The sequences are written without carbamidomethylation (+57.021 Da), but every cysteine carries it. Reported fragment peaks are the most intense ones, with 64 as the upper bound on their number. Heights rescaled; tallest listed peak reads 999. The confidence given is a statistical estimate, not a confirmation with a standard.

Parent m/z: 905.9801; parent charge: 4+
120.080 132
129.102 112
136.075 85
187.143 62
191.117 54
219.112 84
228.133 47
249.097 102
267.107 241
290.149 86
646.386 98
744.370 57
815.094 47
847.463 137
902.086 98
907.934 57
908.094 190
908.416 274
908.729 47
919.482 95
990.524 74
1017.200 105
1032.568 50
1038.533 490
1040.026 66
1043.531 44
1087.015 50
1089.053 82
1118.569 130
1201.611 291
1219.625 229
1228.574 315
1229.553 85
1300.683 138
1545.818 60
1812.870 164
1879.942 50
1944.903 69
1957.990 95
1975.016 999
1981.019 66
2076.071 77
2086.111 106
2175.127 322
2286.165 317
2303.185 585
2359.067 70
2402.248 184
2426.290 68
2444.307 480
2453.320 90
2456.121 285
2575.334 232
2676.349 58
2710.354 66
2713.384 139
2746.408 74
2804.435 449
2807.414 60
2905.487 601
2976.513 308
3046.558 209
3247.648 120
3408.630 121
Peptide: AAYKIVSGEAQTVQVTPENLQDFVGKPVFTVER
Match confidence: 90%
Other contenders: n/a
Modifications: none; From protein: Lon protease homolog, mitochondrial (Lonp1, Q8CGK3); Residues: 712-744; Precursor neutral mass: 3619.891 Da; Order not fixed by the main ion series: A1-V6, S7-E9, P17-V24, G25-K26, P27-R33
Peak annotations: y17 (1975.016); y20 (2303.185); y18²⁺ (1038.533); y19 (2175.127); y20-NH3 (2286.165); b12-H2O (1201.611); b12 (1219.625); y21 (2402.248); b13-H2O (1300.683); y7 (847.463); F immonium (120.080); b11 (1118.569); b6 (646.386); y17-NH3 (1957.990); b9 (919.482); Y immonium (136.075); y18 (2076.071); b10 (990.524); b15 (1545.818); y9 (1032.568); internal VQ (228.133)

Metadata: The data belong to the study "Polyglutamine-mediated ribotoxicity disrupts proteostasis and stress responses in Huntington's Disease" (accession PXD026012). Organisms in this study: Homo sapiens and Mus musculus. Conditions of this sample: method: HCD, Orbitrap MS/MS peak list (MaxQuant). Proteins were digested with trypsin. Processing: isotope clusters collapsed and converted to charge 1; other peaks left as measured.